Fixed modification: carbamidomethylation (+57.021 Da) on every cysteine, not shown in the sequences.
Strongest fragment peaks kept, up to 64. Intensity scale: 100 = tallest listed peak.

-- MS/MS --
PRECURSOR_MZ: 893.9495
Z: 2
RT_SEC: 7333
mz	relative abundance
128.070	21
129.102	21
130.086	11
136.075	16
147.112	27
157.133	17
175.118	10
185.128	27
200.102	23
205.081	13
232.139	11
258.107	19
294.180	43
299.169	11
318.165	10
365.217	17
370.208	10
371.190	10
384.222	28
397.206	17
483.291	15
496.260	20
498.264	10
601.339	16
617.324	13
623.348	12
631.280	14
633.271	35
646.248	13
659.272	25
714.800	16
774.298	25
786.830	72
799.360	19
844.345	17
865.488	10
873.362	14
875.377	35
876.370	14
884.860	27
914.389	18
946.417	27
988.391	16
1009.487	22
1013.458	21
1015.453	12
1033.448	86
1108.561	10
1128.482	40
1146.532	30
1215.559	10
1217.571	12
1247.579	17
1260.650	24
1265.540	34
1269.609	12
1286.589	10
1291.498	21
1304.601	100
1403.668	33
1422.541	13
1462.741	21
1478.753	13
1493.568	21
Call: AIAQVGTISAGNDEEVGR
Match probability: 0.99
PTMs: none; Monoisotopic mass: 1785.8857 Da; Order not shown by the fragments: A1-I2, A3-Q4, G11-V16
Assignments:
1304.601,y13+
1033.448,y10+
875.377,y8+
1403.668,y14+
1146.532,y11+
384.222,b4+
185.128,b2+
946.417,y9+
157.133,a2+
1247.579,y12+
483.291,b5+
623.348,b7-H2O+
232.139,y2+
299.169,AQV internal
1286.589,y13-H2O+
175.118,y1+

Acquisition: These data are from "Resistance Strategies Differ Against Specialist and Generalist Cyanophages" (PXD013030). Experimental condition: organism: Synechococcus; treatment: cyanophage infection. Proteolysis: trypsin. The spectra come from Q Exactive, and fragmentation was by HCD.